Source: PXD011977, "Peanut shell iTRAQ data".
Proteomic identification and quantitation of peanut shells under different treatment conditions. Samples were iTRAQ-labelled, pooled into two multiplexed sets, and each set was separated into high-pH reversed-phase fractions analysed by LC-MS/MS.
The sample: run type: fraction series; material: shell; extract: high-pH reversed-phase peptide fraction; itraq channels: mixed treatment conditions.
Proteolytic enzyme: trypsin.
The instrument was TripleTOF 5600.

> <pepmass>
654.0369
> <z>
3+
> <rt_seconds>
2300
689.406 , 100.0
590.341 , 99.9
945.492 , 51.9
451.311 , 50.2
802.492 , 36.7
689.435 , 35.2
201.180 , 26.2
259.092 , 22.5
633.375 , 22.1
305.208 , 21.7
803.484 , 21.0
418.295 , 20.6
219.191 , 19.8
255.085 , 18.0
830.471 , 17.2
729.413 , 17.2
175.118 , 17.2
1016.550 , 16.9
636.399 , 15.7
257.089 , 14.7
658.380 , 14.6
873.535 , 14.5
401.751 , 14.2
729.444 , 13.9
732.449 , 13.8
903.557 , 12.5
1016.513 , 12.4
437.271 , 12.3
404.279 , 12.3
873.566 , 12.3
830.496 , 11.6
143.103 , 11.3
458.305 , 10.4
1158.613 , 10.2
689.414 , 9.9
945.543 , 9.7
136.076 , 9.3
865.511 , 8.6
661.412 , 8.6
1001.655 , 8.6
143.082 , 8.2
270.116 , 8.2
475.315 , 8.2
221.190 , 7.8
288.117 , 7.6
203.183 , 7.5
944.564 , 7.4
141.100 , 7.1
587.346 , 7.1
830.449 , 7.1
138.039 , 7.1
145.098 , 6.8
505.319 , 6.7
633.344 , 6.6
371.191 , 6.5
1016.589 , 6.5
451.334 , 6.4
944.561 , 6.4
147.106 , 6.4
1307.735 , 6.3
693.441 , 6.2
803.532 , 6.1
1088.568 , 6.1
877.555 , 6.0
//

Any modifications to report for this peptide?
Yes, an iTRAQ 8-plex tag on the N-terminus and deamidation on N9.

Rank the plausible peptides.
[iTRAQ8plex]-VADVIAAAN[Deamidated]TAAEVALR
Confidence: 0.98

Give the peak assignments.
590.341  b3
945.492  y9
802.492  b5
305.208  intact tag
830.471  y8
729.413  y7
175.118  y1
658.380  y6
873.535  b6
404.279  b1
458.305  y4
1158.613  y12
689.414  b4
661.412  a4
475.315  b2
288.117  int(AN[Deamidated]T)
944.564  b7
587.346  y5
371.191  int(AAEV)

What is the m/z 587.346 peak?
m/z 587.346: y5, the last 5 residues (EVALR), charge 1+.

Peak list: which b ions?
b1, b2, b3, b4, b5, b6 and b7.

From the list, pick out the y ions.
y1, y4, y5, y6, y7, y8, y9 and y12.

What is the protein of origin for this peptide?
ERBB-3 BINDING PROTEIN 1 (Ahy_A02g006661, A0A445AKL9), residues 137 to 153.